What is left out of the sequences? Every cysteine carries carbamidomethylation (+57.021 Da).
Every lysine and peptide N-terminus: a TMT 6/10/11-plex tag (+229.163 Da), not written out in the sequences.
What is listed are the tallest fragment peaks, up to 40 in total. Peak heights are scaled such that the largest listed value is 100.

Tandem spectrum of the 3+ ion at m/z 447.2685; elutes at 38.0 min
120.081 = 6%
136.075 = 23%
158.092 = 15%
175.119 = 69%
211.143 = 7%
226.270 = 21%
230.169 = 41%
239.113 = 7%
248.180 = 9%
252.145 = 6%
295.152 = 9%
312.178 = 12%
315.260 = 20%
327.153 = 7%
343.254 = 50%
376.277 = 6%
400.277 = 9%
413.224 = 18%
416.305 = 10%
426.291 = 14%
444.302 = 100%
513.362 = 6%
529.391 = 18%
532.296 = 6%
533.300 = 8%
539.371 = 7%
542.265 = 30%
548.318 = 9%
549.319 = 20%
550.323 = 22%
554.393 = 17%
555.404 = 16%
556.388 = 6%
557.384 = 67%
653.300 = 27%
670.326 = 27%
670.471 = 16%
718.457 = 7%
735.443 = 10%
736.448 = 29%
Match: LTLLQETHR (prob. 99%)
Modified residues: only the fixed ones; Elemental formula: C56[13C]4H103N16[15N]O17; Precursor error: +1.1 ppm; Share of listed intensity explained: 70%; Bond coverage: 8 of 8; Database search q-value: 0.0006; Protein match: Intron Large complex component GCFC2 (GCFC2, P16383); Residues: 279-287; Stretches of unproven order: none
Peak annotations:
175.119  y1
312.178  y2
413.224  y3
542.265  y4
670.326  y5
343.254  b1
444.302  b2
557.384  b3
670.471  b4
158.092  y1-NH3
295.152  y2-NH3
653.300  y5-NH3
327.153  y5-NH3^2+
426.291  b2-H2O
539.371  b3-H2O
315.260  a1
416.305  a2
529.391  a3
239.113  internal TH
230.169  whole tag

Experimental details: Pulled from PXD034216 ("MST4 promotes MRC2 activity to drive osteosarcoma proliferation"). The biological source of the sample is Homo sapiens. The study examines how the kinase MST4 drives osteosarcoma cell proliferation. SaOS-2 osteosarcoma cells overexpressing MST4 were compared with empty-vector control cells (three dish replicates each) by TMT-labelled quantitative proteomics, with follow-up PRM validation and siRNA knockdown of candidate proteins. Experimental condition: strain: SaOS-2; material: osteosarcoma cells; tmt mix: MST4 overexpression and empty vector control, three replicates each. Protein digestion was performed with trypsin. Instrument used: Orbitrap Fusion. Fragmentation used: HCD.